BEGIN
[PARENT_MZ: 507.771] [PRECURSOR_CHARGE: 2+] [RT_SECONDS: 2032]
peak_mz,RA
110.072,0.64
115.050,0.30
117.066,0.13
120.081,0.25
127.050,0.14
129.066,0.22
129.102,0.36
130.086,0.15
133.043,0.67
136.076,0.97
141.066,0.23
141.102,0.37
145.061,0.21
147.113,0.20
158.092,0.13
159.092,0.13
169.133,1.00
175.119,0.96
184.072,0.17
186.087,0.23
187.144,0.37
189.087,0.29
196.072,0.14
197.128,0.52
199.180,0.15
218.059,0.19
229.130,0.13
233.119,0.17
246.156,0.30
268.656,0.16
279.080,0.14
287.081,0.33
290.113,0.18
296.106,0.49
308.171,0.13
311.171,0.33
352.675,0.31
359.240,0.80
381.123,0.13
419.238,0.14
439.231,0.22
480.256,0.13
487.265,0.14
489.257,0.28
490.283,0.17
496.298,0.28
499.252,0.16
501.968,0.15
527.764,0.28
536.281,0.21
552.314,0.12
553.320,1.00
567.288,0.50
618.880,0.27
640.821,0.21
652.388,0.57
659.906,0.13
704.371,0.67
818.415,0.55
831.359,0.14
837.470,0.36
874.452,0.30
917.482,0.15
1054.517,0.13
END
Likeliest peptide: PVNPAGFGQK (secure, 99%)
Modified residues: none
Theoretical neutral mass: 1013.5294 Da
Observed mass: 1013.527 Da
Order taken from the database: P4-G6, F7-Q9
Fragment ions: 120.081 is imm. F | 129.102 is y1-H2O | 130.086 is y1-NH3 | 147.113 is y1 | 169.133 is a2 | 197.128 is b2 | 311.171 is b3 | 499.252 is precursor-NH3²⁺ | 536.281 is b6 | 704.371 is y7 | 818.415 is y8 | 917.482 is y9

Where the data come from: Sampled organism(s): Phaffia rhodozyma. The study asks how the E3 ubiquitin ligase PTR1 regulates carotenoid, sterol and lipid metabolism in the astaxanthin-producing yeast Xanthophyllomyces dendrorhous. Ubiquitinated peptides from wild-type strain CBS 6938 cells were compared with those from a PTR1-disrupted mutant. The sample: strain: CBS 6938; genotype: wild type; material: cells; time: 12 h culture; extract: K-ε-GG ubiquitin remnant peptide enrichment. The enzyme used for digestion was trypsin. Fragmentation: HCD; instrument: Q Exactive HF-X.